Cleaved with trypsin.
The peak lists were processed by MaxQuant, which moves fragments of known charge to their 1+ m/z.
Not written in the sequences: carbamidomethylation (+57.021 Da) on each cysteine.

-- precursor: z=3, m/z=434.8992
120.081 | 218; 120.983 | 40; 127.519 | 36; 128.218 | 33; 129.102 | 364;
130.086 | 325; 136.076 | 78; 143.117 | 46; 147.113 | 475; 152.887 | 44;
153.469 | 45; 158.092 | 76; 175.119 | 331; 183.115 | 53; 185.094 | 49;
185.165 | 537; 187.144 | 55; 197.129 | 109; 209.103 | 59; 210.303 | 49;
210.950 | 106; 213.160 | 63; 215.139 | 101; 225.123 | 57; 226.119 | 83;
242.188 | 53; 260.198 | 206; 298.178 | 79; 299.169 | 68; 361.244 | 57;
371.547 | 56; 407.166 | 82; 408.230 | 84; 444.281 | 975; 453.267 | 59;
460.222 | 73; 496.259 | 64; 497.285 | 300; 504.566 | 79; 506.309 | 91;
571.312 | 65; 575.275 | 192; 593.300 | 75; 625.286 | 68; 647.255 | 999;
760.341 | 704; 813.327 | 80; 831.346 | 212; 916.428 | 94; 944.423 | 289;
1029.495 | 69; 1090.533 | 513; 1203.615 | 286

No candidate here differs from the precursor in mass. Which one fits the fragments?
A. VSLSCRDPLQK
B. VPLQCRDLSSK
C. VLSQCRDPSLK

C, that is, VLSQCRDPSLK. The b and y ion matches total 2 for A, 3 for B and 6 for C.

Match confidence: very strong, 98%
Fragment assignments:
129.102	y1-H2O
130.086	y1-NH3
147.113	y1
185.165	a2
213.160	b2
242.188	y2-H2O
260.198	y2
298.178	internal-PSL
444.281	y4
1090.533	y9
1203.615	y10